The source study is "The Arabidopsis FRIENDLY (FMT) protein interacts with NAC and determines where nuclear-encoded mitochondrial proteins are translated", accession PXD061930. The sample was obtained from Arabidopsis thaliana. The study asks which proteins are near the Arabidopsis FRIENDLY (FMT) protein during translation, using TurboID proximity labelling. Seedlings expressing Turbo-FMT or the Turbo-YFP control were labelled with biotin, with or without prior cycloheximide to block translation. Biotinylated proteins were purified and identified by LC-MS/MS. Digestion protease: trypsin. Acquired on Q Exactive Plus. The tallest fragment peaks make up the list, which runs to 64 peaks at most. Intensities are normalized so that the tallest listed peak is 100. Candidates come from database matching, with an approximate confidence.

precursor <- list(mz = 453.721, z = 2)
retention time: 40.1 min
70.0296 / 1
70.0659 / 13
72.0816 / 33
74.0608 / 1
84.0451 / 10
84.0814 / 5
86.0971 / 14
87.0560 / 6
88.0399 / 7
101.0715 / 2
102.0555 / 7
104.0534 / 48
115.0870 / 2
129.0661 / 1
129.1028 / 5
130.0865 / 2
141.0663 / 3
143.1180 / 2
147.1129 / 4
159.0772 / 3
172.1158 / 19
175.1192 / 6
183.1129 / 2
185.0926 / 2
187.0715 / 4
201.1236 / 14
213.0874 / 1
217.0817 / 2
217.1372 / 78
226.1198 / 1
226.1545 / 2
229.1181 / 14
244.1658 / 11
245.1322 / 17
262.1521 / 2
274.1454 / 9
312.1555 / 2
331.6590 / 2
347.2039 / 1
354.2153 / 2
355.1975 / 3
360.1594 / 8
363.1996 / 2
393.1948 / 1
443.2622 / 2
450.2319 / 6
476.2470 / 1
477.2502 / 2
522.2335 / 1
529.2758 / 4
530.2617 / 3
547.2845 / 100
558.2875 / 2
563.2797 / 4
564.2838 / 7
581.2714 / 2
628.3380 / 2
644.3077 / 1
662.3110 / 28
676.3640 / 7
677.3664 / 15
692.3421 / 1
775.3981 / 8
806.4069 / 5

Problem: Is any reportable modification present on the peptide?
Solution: The answer is no.

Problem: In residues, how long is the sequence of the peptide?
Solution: It has 8 residues.

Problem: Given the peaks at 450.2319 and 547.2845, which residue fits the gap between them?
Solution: Delta = 97.0526; match: proline (P) (residue mass 97.0528).

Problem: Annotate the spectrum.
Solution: y1 (175.1192), y2 (262.1521), y3 (363.1996), y4 (450.2319), y5 (547.2845), y5^2+ (274.1454), y6 (662.3110), y6^2+ (331.6590), y7 (775.3981), b2 (245.1322), b3 (360.1594), y5-H2O (529.2758), y5-NH3 (530.2617), a2 (217.1372), int PS (185.0926), int DP (213.0874), imm. P (70.0659), imm. T (74.0608), imm. L/I (86.0971), imm. D (88.0399), imm. M (104.0534)

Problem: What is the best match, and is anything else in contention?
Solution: MLDPSTSR - 99%
Likely interfering peptide: VELSETAR [z=2] - b2 (229.1181), y3 (347.2039), y4 (476.2470), y5 (563.2797), y6 (676.3640)